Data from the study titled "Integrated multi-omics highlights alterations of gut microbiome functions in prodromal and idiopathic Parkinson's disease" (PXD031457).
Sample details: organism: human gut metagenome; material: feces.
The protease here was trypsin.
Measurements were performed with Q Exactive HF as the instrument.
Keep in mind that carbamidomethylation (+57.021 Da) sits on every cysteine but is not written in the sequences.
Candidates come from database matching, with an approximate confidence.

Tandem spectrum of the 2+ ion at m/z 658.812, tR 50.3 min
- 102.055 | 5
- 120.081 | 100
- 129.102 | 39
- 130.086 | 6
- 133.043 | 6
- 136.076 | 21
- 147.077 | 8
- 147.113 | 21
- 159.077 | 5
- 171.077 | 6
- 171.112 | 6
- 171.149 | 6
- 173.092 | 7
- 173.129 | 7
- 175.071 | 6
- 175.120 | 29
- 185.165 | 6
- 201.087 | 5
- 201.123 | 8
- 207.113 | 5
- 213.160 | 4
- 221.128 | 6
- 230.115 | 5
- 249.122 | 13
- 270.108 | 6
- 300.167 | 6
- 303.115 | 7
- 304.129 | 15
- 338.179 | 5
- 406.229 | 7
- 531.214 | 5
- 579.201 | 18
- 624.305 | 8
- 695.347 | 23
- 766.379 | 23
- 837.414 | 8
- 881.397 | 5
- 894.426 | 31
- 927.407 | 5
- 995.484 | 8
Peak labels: 147.113 y1 +K | 406.229 y4 +STA | 624.305 y6 +SM | 695.347 y7 +A | 766.379 y8 +A | 837.414 y9 +A | 894.426 y10 +G | 995.484 y11 +T | 175.071 b2 +SS | 129.102 y1-H2O | 130.086 y1-NH3 | 201.123 y2-NH3 | 304.129 b3-H2O | 147.077 a2 | 159.077 TG internal | 173.092 TA internal | 221.128 FT-CO internal | 230.115 TGA internal | 249.122 FT internal | 120.081 imm. F
Candidate: SSFTGAAASMSTAK
ID confidence: 0.99
PTMs: none
Chemical formula: C54H89N15O21S
Monoisotopic mass: 1315.6078 Da
Cleavages seen: 9 of 13
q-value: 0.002